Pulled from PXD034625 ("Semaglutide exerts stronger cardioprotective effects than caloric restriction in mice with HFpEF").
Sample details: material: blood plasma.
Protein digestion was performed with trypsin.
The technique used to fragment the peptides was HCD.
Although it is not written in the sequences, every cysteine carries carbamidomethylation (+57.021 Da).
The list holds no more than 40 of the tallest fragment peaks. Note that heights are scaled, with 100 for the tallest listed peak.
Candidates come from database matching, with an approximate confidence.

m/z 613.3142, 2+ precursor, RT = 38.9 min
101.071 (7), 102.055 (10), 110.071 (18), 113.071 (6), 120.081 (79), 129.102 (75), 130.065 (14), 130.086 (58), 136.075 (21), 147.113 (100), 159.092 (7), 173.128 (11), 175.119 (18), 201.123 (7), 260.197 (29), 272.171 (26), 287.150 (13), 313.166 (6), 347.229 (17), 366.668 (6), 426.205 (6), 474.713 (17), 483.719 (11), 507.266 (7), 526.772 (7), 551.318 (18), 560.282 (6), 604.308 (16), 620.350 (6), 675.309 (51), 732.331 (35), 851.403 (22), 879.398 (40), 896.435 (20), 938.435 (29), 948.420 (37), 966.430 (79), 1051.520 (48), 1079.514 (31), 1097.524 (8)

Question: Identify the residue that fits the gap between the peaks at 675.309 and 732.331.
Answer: The separation is 57.022, consistent with glycine (G) at residue mass 57.021.

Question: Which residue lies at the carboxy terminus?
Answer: Residue: lysine (K).

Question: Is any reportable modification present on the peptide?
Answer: Yes, it bears an acetaldehyde adduct on the N-terminus.

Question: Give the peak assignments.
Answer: 147.113 = y1 +K; 260.197 = y2 +L; 347.229 = y3 +S; 551.318 = y5 +GF; 896.435 = y8 +TED; 526.772 = y9^2 +R; 560.282 = b4; 675.309 = b5 +D; 732.331 = b6 +G; 366.668 = b6^2; 879.398 = b7 +F; 966.430 = b8 +S; 483.719 = b8^2; 1079.514 = b9 +L; 129.102 = y1-H2O; 130.086 = y1-NH3; 313.166 = b2-NH3; 948.420 = b8-H2O; 474.713 = b8-H2O^2; 851.403 = a7; 938.435 = a8; 1051.520 = a9; 604.308 = precursor-H2O^2; 173.128 = int. SL-CO; 201.123 = int. SL; 102.055 = immonium E; 120.081 = immonium F

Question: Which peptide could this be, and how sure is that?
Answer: (+26)-FRTEDGFSLK
Confidence: 90%

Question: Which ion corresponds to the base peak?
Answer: m/z 147.113 is identified as y1, representing the last residue (K), charge 1+.

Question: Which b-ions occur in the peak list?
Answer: b4, b5, b6, b7, b8 and b9.

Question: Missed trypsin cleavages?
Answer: Yes, 1; the enzyme did not cut after R2.